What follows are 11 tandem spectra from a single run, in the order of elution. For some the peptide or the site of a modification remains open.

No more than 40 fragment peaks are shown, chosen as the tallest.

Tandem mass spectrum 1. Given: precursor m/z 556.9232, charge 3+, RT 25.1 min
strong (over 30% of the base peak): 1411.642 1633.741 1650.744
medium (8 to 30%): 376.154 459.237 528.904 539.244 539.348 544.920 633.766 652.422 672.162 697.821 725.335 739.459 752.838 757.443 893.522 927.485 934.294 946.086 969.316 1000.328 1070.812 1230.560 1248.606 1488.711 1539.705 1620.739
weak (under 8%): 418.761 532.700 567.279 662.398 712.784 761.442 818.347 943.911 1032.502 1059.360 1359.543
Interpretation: QEYDESGPSIVHRK plus an aluminium ion in place of three protons (+23.958 Da), site not determined (prob. 0.90)
Neutral mass: 1667.748 Da
Peaks accounted for:
- y4, 539.35
- y5, 652.42
- y6, 739.46
- y7++, 418.76
- y8, 893.52
- y10++, 567.28
- y11, 1248.61
- y12, 1411.64
- y11-H2O, 1230.56
- y12-NH3++, 697.82
- b5-NH3, 672.16
- b9-NH3, 1000.33
- b13-H2O++, 752.84

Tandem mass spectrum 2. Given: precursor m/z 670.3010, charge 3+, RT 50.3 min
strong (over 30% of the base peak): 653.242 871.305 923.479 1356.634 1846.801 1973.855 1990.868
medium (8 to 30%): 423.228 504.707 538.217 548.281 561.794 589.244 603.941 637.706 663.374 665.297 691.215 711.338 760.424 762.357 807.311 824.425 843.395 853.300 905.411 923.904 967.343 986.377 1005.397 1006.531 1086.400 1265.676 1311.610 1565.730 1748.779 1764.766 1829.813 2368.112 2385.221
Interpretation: YPIEHGIITNW(diox)DDM(ox)EK (prob. 0.40); alternatively something else (prob. 0.60)
Neutral mass: 2007.881 Da
Peaks accounted for:
- y4, 538.22
- y5, 653.24
- y6, 871.31
- y8, 1086.40
- y14, 1748.78
- b11, 1356.63
- y5-CH4SO, 589.24
- y6-CH4SO, 807.31
- y6-H2O, 853.30
- y7-H2O, 967.34
- b9-H2O, 1006.53

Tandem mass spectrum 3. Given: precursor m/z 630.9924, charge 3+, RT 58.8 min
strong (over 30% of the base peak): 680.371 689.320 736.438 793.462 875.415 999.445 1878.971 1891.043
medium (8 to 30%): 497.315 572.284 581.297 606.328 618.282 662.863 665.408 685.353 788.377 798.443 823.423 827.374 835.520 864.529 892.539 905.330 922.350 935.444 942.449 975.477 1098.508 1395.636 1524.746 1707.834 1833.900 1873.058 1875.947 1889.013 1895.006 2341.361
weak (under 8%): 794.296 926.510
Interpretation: LNRLPAAGVGDM(ox)VM(diox)ATVK (prob. 0.40); alternatively something else (prob. 0.60)
Neutral mass: 1889.955 Da
Peaks accounted for:
- y5, 581.30
- y6, 680.37
- y9, 999.45
- y10, 1098.51
- b4, 497.32
- b6, 665.41
- b7, 736.44
- b8, 793.46
- b9, 892.54
- y9-CH4SO, 935.44
- y14-NH3++, 689.32
- y16-H2O++, 823.42

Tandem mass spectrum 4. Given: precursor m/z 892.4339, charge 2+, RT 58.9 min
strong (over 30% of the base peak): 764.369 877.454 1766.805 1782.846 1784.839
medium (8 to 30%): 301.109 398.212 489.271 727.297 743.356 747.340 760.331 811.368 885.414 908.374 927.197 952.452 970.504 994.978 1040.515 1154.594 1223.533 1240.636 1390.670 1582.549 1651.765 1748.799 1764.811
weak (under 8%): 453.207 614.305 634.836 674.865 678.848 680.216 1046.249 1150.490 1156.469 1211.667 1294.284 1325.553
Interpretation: DNAKNSLYLQM(ox)NSLR via the M+1 peak (prob. 0.50); alternatively DNAKN(deam)SLYLQM(ox)NSLR (prob. 0.30); alternatively DN(deam)AKNSLYLQM(ox)NSLR (prob. 0.05); alternatively something else (prob. 0.15)
A deamidated peptide is hard to tell from a heavier isotope of the unmodified one.
Neutral mass: 1782.853 Da (M+1 peak)
Peaks accounted for (top candidate):
- y4, 489.27
- y6, 764.37
- y7, 877.45
- y8, 1040.52
- y10, 1240.64
- b3, 301.11
- b7, 743.36
- y6-NH3, 747.34

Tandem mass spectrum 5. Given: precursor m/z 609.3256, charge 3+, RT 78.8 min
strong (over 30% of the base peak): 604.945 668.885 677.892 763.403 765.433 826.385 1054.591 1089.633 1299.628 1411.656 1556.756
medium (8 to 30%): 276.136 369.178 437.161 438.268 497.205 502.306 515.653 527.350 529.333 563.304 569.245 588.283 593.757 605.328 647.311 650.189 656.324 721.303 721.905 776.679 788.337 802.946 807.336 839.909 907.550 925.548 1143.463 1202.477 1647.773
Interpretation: no peptide assigned
Neutral mass: 1824.955 Da

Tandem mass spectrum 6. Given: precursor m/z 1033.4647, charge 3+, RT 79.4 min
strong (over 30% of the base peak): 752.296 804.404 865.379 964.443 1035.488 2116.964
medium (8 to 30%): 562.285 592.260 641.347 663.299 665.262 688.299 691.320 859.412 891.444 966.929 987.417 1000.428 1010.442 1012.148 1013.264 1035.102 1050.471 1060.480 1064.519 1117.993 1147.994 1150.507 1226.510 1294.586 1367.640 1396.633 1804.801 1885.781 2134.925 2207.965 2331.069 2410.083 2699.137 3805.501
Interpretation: T(fo)LYDAELSQMQSHISDTSVVLSM(ox)DNNR (prob. 0.20); alternatively (fo)-TLYDAELSQMQSHISDTSVVLSM(ox)DNNR (prob. 0.10); alternatively something else (prob. 0.70)
The fragments leave the site open.
Neutral mass: 3097.372 Da
Peaks accounted for (top candidate):
- y5, 665.26
- y6, 752.30
- y7, 865.38
- y8, 964.44
- b5, 592.26
- b19, 2134.93
- y6-CH4SO, 688.30
- b19-H2O, 2116.96
- b25-H2O++, 1396.63

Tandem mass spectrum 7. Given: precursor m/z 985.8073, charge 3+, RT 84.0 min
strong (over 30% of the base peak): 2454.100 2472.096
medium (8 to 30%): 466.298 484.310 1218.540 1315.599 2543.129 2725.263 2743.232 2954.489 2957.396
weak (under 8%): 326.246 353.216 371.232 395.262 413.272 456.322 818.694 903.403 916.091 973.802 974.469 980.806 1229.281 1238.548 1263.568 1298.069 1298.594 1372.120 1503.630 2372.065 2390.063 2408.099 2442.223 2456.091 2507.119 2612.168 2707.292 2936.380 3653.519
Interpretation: VIISAPSADAPMFVMGVNHEKYDNSLK, carrying a sodium ion in place of a proton (+21.982 Da) at an undetermined site (prob. 0.40); alternatively something else (prob. 0.60)
Neutral mass: 2954.400 Da
Peaks accounted for:
- y22, 2472.10
- y23, 2543.13
- y24++, 1315.60
- y25, 2743.23
- y25++, 1372.12
- b3, 326.25
- b4, 413.27
- b5, 484.31
- y22-H2O, 2454.10
- y23-NH3++, 1263.57
- y24-H2O, 2612.17
- y25-H2O, 2725.26
- b4-H2O, 395.26
- b5-H2O, 466.30

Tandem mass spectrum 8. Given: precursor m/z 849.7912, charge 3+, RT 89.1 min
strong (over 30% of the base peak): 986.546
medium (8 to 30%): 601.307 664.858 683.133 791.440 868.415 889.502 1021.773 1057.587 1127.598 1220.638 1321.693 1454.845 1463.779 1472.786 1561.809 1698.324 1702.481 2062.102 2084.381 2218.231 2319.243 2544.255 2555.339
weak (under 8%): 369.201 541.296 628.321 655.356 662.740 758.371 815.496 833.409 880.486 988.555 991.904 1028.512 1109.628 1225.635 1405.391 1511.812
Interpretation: unknown
Neutral mass: 2546.352 Da

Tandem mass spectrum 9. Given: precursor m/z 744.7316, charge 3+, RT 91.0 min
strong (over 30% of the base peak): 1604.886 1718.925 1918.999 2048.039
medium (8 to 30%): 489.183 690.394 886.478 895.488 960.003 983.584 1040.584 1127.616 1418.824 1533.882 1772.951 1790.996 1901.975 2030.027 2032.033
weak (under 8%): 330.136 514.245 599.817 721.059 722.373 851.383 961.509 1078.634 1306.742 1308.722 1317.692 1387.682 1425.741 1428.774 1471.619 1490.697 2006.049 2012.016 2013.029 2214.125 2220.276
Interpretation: ALEEANADLEVKIRD(-h2o)WHLK (prob. 0.20); alternatively ALEEANADLE(-h2o)VKIRDWHLK (prob. 0.10); alternatively something else (prob. 0.70)
The fragments leave the site open.
Neutral mass: 2231.173 Da
Peaks accounted for (top candidate):
- y11, 1418.82
- y13, 1604.89
- y14, 1718.93
- y15++, 895.49
- y16, 1919.00
- y16++, 960.00
- y17, 2048.04
- b5, 514.25
- y15-NH3, 1772.95
- y15-H2O++, 886.48
- y16-NH3, 1901.98
- y17-H2O, 2030.03

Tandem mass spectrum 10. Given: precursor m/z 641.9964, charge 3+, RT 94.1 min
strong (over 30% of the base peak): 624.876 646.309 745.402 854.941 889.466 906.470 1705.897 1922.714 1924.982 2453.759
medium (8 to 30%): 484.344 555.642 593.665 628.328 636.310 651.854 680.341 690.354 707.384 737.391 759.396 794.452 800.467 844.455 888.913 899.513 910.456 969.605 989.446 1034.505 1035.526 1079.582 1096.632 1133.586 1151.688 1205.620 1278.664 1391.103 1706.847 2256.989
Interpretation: FAS(-h2o)FIDKVQFLEQQNK (prob. 0.35); alternatively something else (prob. 0.65)
Neutral mass: 1922.967 Da
Peaks accounted for:
- y5, 646.31
- y6, 759.40
- y7, 906.47
- y9, 1133.59
- y12++, 745.40
- y14, 1705.90
- b11, 1278.66
- b15++, 889.47
- y11-NH3++, 680.34
- y14-H2O++, 844.46

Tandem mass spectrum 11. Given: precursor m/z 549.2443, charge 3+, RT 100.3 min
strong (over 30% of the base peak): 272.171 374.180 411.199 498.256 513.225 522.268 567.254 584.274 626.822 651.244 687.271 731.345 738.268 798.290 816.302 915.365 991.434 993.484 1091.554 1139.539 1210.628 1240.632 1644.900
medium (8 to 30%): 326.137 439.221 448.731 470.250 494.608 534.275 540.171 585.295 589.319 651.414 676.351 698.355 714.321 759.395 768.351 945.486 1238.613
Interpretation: NPPGFAFVEFEDPR with an aluminium ion in place of three protons (+23.958 Da); the site is not settled (prob. 0.40); alternatively something else (prob. 0.60)
Neutral mass: 1644.711 Da
Peaks accounted for:
- y2, 272.17
- y5, 687.27
- y6, 816.30
- y7, 915.37
- y9++, 567.25
- b6, 584.27
- b7, 731.35
- y6-H2O, 798.29
- b7-NH3, 714.32

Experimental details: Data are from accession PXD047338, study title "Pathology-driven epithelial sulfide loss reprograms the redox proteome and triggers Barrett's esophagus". Species sampled: Homo sapiens. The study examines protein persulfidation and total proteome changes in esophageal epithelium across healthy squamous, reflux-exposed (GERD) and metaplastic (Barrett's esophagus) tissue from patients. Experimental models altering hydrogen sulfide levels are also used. The protease used was trypsin. Acquisition was done on timsTOF Pro 2.